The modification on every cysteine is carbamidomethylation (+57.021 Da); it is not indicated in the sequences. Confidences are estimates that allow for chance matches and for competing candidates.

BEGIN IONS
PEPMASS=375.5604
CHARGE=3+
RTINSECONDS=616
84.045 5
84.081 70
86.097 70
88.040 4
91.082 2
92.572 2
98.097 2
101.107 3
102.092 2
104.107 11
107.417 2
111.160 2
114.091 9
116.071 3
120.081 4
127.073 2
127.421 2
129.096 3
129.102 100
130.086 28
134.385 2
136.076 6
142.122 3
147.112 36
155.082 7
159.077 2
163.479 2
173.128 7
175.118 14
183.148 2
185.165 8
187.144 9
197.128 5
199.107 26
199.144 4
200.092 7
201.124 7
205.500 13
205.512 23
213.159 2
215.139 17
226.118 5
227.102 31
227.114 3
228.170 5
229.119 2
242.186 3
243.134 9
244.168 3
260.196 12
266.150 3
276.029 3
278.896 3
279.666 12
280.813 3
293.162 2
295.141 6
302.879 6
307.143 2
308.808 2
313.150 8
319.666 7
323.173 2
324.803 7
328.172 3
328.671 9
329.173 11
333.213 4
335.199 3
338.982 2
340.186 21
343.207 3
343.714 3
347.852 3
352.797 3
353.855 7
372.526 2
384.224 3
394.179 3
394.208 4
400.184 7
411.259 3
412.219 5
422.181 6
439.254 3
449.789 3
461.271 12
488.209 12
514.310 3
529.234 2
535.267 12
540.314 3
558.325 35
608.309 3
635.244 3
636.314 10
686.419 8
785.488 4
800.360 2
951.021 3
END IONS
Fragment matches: y1 +K at 147.112 | y3 +SV at 333.213 | y5 +GA at 461.271 | y6 +P at 558.325 | y6++ at 279.666 | y7 +K at 686.419 | y7++ at 343.714 | y8 +V at 785.488 | y9++ +L at 449.789 | y10++ +E at 514.310 | y10+++ at 343.207 | b2 +PE at 227.102 | b3 +L at 340.186 | b4 +V at 439.254 | y1-H2O at 129.102 | y1-NH3 at 130.086 | y2-H2O at 228.170 | y6-H2O at 540.314 | y7-NH3++ at 335.199 | a2 at 199.107 | a4 at 411.259 | internal PGA at 226.118 | internal PGAS at 313.150 | internal PGASV at 412.219 | immonium E-H2O at 84.045 | immonium K-NH3 at 84.081 | immonium L/I at 86.097 | immonium K at 101.107
Top hit: PELVKPGASVK
Certainty: 0.99
Modifications: none
Precursor error: -0.7 ppm
Backbone bonds with an ion: 8 of 10
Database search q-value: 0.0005
Neutral mass: 1123.659 Da
Order taken from the database: G7-A8, S9-V10

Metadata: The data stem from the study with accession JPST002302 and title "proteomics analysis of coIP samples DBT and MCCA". Organism: Mus musculus. The protease used was trypsin. Acquired on Q Exactive with HCD.